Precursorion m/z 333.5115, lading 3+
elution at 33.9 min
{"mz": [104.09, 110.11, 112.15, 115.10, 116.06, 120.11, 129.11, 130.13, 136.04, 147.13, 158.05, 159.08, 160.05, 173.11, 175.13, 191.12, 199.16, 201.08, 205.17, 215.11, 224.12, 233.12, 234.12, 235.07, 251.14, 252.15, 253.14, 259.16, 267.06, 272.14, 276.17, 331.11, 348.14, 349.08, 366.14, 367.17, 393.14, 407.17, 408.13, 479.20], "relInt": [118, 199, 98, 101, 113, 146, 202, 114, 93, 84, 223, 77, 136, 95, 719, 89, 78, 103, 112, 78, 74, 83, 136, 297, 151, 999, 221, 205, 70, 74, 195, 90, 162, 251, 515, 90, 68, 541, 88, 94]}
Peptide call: NHNLIMTR
Confidence in the match: 0.99
PTMs: none; Molecular formula: C41H71N15O12S; Calculated mass: 997.5127 Da; Precursor mass error: -0.1 ppm; Share of listed intensity explained: 63%; Bond coverage: 6 of 7; Protein: Bifunctional chorismate mutase/prephenate dehydratase (pheA, P0A9J9); Protein's organism: Escherichia coli; Neutral mass: 997.513 Da
Ions assigned: 252.15: b2, 175.13: y1, 407.17: y3, 366.14: b3, 235.07: b2-NH3, 349.08: b3-NH3, 259.16: y2-NH3, 110.11: immonium H, 276.17: y2, 348.14: b3-H2O, 234.12: b2-H2O, 104.09: immonium M, 479.20: b4, 367.17: b3 13C, 408.13: y3 13C, 224.12: a2

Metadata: The sample was taken from Escherichia coli. Experimental condition: material: cells. The enzyme used for digestion was trypsin. Instrument = Orbitrap Fusion Lumos. Low-resolution MS/MS; allow 0.5 m/z on fragment masses.